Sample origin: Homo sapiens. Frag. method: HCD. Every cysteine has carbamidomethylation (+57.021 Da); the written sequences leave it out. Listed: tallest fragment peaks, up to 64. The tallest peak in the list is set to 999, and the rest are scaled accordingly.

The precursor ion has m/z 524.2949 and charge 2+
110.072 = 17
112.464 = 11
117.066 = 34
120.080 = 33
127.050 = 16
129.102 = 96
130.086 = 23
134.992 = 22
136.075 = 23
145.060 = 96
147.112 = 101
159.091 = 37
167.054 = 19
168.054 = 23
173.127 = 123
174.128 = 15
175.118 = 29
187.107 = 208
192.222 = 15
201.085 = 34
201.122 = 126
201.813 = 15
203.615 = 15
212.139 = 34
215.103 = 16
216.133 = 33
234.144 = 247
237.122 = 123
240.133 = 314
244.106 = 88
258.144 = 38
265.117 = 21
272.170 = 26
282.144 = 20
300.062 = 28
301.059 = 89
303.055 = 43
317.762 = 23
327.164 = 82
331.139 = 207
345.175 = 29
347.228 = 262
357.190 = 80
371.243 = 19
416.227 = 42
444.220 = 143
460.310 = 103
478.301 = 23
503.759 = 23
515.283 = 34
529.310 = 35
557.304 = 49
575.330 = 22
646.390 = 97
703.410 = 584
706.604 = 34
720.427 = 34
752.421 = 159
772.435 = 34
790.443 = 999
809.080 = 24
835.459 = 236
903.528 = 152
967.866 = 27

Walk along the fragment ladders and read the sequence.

The 2+ precursor ion, m/z 524.2949, has neutral mass 1046.575 Da.

We read the y series from the C-terminus, starting from water plus a proton (19.018):
y1 147.112: +128.094 = K
y2 234.144: +87.032 = S
y3 347.228: +113.084 = L/I
y4 460.310: +113.082 = L/I
y5 646.390: +186.080 = W
y6 703.410: +57.020 = G
y7 790.443: +87.033 = S
y8 903.528: +113.085 = L/I
MH+ minus the last y ion: 144.05 = possibly G + S (order not shown)

b ladder from the N-terminus, baseline proton = 1.007:
b? 145.060: +144.053 = possibly G + S (order not shown)
b? 258.144: +113.084 = L/I
b? 345.175: +87.031 = S

Result: <144.053>LSGWLLSK, incomplete where a mass is shown. Any L could be I.

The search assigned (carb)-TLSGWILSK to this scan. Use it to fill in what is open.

144.053 = (carb)-T (calculated 144.053)
The peptide's calculated mass is 1046.576 Da.

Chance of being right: 0.99
Ion assignments: 117.07 is a1+ | 129.10 is y1-H2O+ | 130.09 is y1-NH3+ | 145.06 is b1+ | 147.11 is y1+ | 159.09 is immonium W | 173.13 is internal-LS-CO | 201.12 is internal-LS | 216.13 is y2-H2O+ | 234.14 is y2+ | 240.13 is b2-H2O+ | 244.11 is internal-GW | 258.14 is b2+ | 327.16 is b3-H2O+ | 331.14 is internal-SGW | 345.18 is b3+ | 347.23 is y3+ | 357.19 is internal-GWI | 444.22 is internal-LSGW | 460.31 is y4+ | 515.28 is parent-H2O++ | 646.39 is y5+ | 703.41 is y6+ | 772.44 is y7-H2O+ | 790.44 is y7+ | 903.53 is y8+